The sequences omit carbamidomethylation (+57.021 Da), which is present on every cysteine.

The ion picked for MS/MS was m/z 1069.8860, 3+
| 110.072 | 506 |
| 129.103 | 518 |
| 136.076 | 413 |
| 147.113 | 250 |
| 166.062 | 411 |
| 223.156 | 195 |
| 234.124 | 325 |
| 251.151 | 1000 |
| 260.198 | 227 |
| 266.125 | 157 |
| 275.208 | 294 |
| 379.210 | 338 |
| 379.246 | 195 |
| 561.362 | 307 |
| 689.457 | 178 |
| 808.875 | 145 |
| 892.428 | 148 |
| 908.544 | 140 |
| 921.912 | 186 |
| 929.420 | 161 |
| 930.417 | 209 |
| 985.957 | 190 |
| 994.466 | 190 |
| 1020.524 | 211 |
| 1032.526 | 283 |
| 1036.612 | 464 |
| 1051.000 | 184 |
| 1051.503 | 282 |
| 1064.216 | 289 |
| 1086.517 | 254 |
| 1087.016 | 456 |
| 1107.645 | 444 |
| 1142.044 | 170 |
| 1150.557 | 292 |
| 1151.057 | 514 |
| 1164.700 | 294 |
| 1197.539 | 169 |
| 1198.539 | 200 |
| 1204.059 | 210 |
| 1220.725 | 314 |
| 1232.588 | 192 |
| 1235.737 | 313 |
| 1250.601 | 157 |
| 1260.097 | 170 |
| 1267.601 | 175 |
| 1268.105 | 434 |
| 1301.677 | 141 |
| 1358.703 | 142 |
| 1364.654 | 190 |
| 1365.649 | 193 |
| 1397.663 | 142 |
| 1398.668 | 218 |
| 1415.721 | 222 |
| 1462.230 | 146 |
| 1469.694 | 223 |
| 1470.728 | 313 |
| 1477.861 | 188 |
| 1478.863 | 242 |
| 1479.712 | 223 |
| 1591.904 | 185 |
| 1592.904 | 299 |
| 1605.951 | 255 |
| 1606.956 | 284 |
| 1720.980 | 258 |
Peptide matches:
1) KIHQNNGLDTEN(+0.98)NHNGSLLAGAYAISTLIK (confidence 50%)
2) KIHQNNGLDTENN(+0.98)HNGSLLAGAYAISTLIK (confidence 25%)
3) KIHQNNGLDTENNHN(+0.98)GSLLAGAYAISTLIK (confidence 20%)
4) KIHQNN(+0.98)GLDTENNHNGSLLAGAYAISTLIK (confidence 5%)
Measured neutral mass: 3206.636 Da
What each peak is, assuming the first:
| 110.072 | 506 | immonium H
| 129.103 | 518 | y1-H2O
| 136.076 | 413 | immonium Y
| 147.113 | 250 | y1
| 166.062 | 411 | unknown
| 223.156 | 195 | unknown
| 234.124 | 325 | unknown
| 251.151 | 1000 | unknown
| 260.198 | 227 | y2
| 266.125 | 157 | unknown
| 275.208 | 294 | unknown
| 379.210 | 338 | internal IHQ
| 379.246 | 195 | b3
| 561.362 | 307 | y5
| 689.457 | 178 | unknown
| 808.875 | 145 | b14^2
| 892.428 | 148 | unknown
| 908.544 | 140 | y8
| 921.912 | 186 | unknown
| 929.420 | 161 | b17-NH3^2
| 930.417 | 209 | unknown
| 985.957 | 190 | b18-NH3^2
| 994.466 | 190 | b18^2
| 1020.524 | 211 | b9
| 1032.526 | 283 | unknown
| 1036.612 | 464 | y10
| 1051.000 | 184 | b19^2
| 1051.503 | 282 | b19^2 isotope
| 1064.216 | 289 | precursor-NH3^3
| 1086.517 | 254 | b20^2
| 1087.016 | 456 | b20^2 isotope
| 1107.645 | 444 | y11
| 1142.044 | 170 | b22-NH3^2
| 1150.557 | 292 | b22^2
| 1151.057 | 514 | b22^2 isotope
| 1164.700 | 294 | unknown
| 1197.539 | 169 | unknown
| 1198.539 | 200 | unknown
| 1204.059 | 210 | unknown
| 1220.725 | 314 | y12
| 1232.588 | 192 | b11-H2O
| 1235.737 | 313 | unknown
| 1250.601 | 157 | b11
| 1260.097 | 170 | unknown
| 1267.601 | 175 | b24^2
| 1268.105 | 434 | b24^2 isotope
| 1301.677 | 141 | unknown
| 1358.703 | 142 | unknown
| 1364.654 | 190 | unknown
| 1365.649 | 193 | b12
| 1397.663 | 142 | unknown
| 1398.668 | 218 | unknown
| 1415.721 | 222 | unknown
| 1462.230 | 146 | unknown
| 1469.694 | 223 | unknown
| 1470.728 | 313 | unknown
| 1477.861 | 188 | y15
| 1478.863 | 242 | y15 isotope
| 1479.712 | 223 | unknown
| 1591.904 | 185 | y16
| 1592.904 | 299 | y16 isotope
| 1605.951 | 255 | unknown
| 1606.956 | 284 | unknown
| 1720.980 | 258 | unknown

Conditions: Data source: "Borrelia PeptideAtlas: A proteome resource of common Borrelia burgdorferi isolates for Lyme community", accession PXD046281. The sample was sourced from Borreliella burgdorferi. Sample details: run type: fraction series; strain: B31-5A4; extract: total proteome, high pH reversed-phase fractionation; fraction: fraction 12.